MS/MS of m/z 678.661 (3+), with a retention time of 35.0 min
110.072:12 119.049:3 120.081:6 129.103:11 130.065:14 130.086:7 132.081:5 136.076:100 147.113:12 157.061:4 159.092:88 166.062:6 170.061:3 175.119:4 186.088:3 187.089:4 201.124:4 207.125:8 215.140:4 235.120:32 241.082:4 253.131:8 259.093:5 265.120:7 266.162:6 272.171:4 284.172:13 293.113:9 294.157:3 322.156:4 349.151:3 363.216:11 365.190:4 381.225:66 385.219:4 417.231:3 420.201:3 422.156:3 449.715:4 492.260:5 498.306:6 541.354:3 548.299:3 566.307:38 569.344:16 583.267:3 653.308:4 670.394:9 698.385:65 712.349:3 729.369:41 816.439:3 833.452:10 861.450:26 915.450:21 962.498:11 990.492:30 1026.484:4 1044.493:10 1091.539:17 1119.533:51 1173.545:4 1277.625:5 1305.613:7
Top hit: LRDIAEYEEWYGQPHK (0.99)
Calculated mass: 2032.9643 Da
Matched intensity: 90%
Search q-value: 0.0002
Neutral mass: 2032.961 Da
Order not shown by the fragments: L1-D3, G12-Q13
Peak identities: 136.076 (Y immonium); 159.092 (W immonium); 381.225 (y3); 698.385 (b6); 1119.533 (b9); 729.369 (y6); 566.307 (y5); 235.120 (PH internal); 990.492 (b8); 861.450 (b7); 915.450 (y7); 1091.539 (a9); 569.344 (b5); 284.172 (y2); 147.113 (y1); 110.072 (H immonium); 363.216 (y3-18); 962.498 (a8); 129.103 (y1-18); 1044.493 (y8); 833.452 (a7); 293.113 (EY internal); 670.394 (a6); 207.125 (PH-28 internal); 1305.613 (b10); 265.120 (EY-28 internal); 130.086 (y1-17); 498.306 (b4); 266.162 (y2-18); 492.260 (y4-17); 259.093 (EE internal); 1277.625 (a10); 241.082 (EE-18 internal); 365.190 (y6(2+)); 385.219 (b3); 449.715 (y7-17(2+)); 1026.484 (y8-18); 1173.545 (y9); 653.308 (b10(2+)); 186.088 (GQ internal); 712.349 (y6-17); 349.151 (YGQ internal); 420.201 (GQPH internal); 422.156 (EYE internal)

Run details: Proteins were digested with trypsin. The method of fragmentation was HCD.